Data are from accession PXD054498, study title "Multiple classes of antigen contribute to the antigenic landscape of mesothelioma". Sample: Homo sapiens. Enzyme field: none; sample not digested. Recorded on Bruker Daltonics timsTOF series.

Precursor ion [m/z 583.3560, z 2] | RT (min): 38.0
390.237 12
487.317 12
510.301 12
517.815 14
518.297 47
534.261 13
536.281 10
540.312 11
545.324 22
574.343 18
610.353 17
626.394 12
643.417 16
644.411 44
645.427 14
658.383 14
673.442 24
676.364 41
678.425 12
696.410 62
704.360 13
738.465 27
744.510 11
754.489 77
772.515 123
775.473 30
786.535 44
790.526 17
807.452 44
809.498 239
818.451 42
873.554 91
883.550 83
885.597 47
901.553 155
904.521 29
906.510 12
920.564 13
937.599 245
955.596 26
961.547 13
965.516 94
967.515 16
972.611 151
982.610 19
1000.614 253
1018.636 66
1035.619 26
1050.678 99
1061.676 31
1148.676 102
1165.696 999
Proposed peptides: {"DLKLRKFVF": 0.99}
Calculated mass: 1164.7019 Da
Share of listed intensity explained: 65%
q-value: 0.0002
From protein: Tribbles homolog 1 (TRIB1, Q96RU8)
Residues: 205-213
Annotated peaks:
- y4, 540.312
- prec-18(2+), 574.343
- b5, 626.394
- y5, 696.410
- b6, 754.489
- y6, 809.498
- a7, 873.554
- b7-18, 883.550
- b7, 901.553
- y7-17, 920.564
- y7, 937.599
- b8-18, 982.610
- b8, 1000.614
- y8, 1050.678
- prec, 1165.696